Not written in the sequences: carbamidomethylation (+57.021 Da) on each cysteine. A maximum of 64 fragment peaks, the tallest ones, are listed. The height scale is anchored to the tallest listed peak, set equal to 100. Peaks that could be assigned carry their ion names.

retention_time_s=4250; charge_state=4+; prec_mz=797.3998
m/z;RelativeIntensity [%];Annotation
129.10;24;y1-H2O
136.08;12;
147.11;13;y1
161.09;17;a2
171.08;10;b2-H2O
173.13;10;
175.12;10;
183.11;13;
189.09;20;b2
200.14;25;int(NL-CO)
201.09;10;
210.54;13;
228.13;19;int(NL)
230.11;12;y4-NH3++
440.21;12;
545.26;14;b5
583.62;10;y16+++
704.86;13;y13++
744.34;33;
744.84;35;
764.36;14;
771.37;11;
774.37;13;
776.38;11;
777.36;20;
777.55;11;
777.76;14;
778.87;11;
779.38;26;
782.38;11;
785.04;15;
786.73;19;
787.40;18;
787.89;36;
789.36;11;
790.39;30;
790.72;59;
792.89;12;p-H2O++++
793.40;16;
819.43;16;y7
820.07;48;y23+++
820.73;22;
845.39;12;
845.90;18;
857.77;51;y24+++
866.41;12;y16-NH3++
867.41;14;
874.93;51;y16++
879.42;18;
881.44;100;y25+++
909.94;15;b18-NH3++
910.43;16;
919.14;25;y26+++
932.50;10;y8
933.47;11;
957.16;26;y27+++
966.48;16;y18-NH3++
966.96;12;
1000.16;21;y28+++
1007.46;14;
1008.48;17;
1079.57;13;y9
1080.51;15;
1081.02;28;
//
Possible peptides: {"TSENLALTGVDHSLPQDGSNAFISQKQNSK": "fairly confident"}
Mods: none
Formula: C134H216N40O50
Calculated mass: 3185.5589 Da
Explained intensity: 46%
Bonds covered: 12 of 29
From protein: Cyclin-T1 (CCNT1, O60563)
Protein positions: 351-380
Species: Homo sapiens
Observed mass: 3185.570 Da

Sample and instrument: Organism of origin: Homo sapiens. Enzymatic digestion was performed using trypsin. Fragmented by HCD.